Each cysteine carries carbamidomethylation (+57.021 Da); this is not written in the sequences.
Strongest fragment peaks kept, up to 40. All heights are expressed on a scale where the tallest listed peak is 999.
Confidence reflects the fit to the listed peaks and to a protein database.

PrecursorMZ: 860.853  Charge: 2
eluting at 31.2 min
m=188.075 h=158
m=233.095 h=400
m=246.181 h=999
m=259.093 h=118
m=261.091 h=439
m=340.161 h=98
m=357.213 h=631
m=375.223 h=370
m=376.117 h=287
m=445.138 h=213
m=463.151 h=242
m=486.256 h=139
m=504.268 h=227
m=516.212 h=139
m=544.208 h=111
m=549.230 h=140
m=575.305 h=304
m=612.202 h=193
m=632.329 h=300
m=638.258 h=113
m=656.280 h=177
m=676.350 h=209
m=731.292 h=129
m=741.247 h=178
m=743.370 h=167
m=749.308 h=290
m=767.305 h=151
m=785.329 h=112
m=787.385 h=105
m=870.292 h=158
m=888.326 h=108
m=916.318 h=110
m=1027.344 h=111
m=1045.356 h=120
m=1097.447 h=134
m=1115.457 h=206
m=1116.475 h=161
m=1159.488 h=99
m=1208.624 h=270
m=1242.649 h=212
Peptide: MEDSVGCLETAEEVK and an aluminium ion in place of three protons (+23.958 Da), position not fixed by the fragments
Probability correct: 90%
Could also be: none found
Measured neutral mass: 1719.691 Da
Explained peaks: a(2)+ 233.095 | y(2)+ 246.181 | internal EE 259.093 | b(2)+ 261.091 | y(3)-H2O+ 357.213 | y(3)+ 375.223 | b(3)+ 376.117 | b(4)-H2O+ 445.138 | b(4)+ 463.151 | y(4)-H2O+ 486.256 | y(4)+ 504.268 | b(5)-H2O+ 544.208 | y(5)+ 575.305 | y(6)+ 676.350 | b(9)-H2O+ 1027.344 | b(9)+ 1045.356 | y(10)+ 1159.488

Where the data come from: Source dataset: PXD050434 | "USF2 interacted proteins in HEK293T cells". The sample was taken from Homo sapiens. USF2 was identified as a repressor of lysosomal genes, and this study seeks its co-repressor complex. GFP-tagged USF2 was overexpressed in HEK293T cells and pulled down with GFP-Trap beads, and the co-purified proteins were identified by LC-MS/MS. Digested with trypsin. Setup: Orbitrap Exploris 240, HCD.